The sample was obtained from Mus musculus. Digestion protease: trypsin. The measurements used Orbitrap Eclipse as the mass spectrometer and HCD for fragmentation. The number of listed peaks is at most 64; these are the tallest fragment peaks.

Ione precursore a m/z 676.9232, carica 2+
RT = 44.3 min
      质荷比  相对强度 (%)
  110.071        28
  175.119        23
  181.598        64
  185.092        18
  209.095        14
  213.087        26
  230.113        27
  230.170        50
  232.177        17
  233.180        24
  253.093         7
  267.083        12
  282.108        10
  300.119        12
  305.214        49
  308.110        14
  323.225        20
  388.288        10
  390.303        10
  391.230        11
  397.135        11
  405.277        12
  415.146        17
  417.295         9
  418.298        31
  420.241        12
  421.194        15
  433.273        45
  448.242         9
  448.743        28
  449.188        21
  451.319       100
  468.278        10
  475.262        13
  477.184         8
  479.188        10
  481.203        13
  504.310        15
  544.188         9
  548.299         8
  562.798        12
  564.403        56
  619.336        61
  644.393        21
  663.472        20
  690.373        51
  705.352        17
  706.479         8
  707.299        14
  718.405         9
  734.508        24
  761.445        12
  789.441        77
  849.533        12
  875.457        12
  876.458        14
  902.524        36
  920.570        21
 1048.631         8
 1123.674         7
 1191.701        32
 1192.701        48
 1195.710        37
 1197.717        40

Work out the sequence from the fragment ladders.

A neutral mass of 1351.832 Da follows from the precursor at m/z 676.9232 with charge 2+.

In the y series, reading runs from the C-terminus and begins at water plus a proton (19.018):
y1 451.319: +432.301 = K(+304.21)
y2 564.403: +113.084 = L/I
y3 663.472: +99.069 = V
y4 734.508: +71.036 = A
y5 849.533: +115.025 = D
y6 920.570: +71.037 = A
From the final y ion to the whole peptide (MH+): 432.27 = Q with the terminal +304.21

b ions: N-terminus first, starting mass one proton (1.007):
b1 433.273: +432.266 = Q with the terminal +304.21
b2 504.310: +71.037 = A
b3 619.336: +115.026 = D
b4 690.373: +71.037 = A
b5 789.441: +99.068 = V
b6 902.524: +113.083 = L/I
(MH+ - H2O) less the final b ion: 432.30 = K(+304.21)

The spectrum matches (tmtpro)-QADAVLK(tmtpro), whose calculated mass is 1351.832 Da. Caveat: nothing in these steps tells L from I.

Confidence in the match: 99%
Ion assignments:
305.214: intact tag
405.277: a1
433.273: b1
451.319: y1
504.310: b2
564.403: y2
619.336: b3
663.472: y3
690.373: b4
734.508: y4
761.445: a5
789.441: b5
849.533: y5
902.524: b6
920.570: y6